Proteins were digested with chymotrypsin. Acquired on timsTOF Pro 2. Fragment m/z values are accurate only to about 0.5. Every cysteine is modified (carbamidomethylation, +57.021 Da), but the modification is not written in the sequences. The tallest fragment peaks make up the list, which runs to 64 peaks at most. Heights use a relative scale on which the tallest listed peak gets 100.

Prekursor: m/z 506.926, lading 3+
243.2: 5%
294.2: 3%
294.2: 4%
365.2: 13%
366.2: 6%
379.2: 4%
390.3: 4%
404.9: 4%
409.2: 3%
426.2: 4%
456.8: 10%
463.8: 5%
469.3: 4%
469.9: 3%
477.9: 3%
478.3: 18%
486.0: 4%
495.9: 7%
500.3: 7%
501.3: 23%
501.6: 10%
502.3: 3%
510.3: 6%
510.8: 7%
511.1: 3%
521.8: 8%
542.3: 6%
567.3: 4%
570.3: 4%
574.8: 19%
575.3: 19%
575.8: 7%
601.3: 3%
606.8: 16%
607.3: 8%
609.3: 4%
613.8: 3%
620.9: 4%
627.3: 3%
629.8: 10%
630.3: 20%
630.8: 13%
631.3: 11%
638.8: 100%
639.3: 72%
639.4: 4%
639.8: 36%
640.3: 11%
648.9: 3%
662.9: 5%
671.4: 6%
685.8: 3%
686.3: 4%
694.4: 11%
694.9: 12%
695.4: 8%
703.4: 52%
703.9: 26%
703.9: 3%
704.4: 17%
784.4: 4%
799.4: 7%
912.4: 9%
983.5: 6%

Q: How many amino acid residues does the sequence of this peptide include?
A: Length: 12 residues.

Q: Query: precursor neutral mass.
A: M = (m/z − 1.00728) × 3 = 1517.756 Da.

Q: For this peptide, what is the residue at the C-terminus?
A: Methionine, M.

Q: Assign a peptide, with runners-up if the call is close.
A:
1. LEQERQQEIAKM(+15.99): confident

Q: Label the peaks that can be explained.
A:
- 294.2: y2 +KM(+15.99)
- 365.2: y3 +A
- 478.3: y4 +I
- 607.3: y5 +E
- 510.3: y8^2 +RQQ
- 574.8: y9^2 +E
- 638.8: y10^2 +Q
- 703.4: y11^2 +E
- 243.2: b2 +LE
- 500.3: b4 +QE
- 784.4: b6 +RQ
- 912.4: b7 +Q
- 456.8: b7^2
- 629.8: y10-H2O^2
- 694.4: y11-H2O^2

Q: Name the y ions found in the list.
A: y2, y3, y4, y5, y8, y9, y10 and y11.

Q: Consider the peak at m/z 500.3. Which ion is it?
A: That peak, m/z 500.3, is b4: the first 4 residues (LEQE), charge 1+.

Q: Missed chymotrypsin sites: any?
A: 1 in total, after L1.